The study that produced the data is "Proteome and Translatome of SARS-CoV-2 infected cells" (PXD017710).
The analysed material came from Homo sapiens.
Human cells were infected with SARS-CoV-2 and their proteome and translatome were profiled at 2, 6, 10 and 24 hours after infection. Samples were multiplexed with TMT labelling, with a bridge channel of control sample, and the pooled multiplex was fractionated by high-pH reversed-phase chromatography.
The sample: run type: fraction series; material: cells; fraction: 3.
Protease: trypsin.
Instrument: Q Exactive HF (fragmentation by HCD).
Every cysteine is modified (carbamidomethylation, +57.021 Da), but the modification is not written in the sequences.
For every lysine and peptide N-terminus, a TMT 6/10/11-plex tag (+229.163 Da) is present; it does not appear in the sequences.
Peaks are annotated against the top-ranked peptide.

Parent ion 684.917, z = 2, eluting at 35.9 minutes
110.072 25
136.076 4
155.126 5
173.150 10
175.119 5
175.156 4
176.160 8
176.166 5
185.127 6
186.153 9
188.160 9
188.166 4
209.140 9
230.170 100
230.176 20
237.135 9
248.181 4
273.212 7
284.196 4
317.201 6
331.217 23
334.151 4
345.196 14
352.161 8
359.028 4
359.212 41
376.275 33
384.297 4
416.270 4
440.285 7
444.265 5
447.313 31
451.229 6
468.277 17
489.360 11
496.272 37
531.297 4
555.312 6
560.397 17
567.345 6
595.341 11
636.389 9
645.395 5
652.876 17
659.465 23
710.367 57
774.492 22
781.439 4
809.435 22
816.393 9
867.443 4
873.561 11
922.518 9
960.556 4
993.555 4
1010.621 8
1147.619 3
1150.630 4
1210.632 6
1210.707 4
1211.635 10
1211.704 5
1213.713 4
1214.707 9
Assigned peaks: 110.072: Imm-H | 185.127: int(IA) | 209.140: int(HV-CO) | 230.170: tag ion | 237.135: int(HV) | 284.196: int(VIA) | 331.217: a1+ | 352.161: int(HVD) | 359.212: b1+ | 376.275: y1+ | 447.313: y2+ | 451.229: int(HVDV) | 468.277: a2+ | 496.272: b2+ | 560.397: y3+ | 567.345: a3+ | 595.341: b3+ | 659.465: y4+ | 710.367: b4+ | 774.492: y5+ | 781.439: a5+ | 809.435: b5+ | 873.561: y6+ | 922.518: b6+ | 993.555: b7+ | 1010.621: y7+
Matches:
1. EHVDVIAK (confident, 99%)
Chemical formula: C56[13C]8H107N13[15N]2O17
Share of listed intensity explained: 68%
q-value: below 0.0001
Taxon: Homo sapiens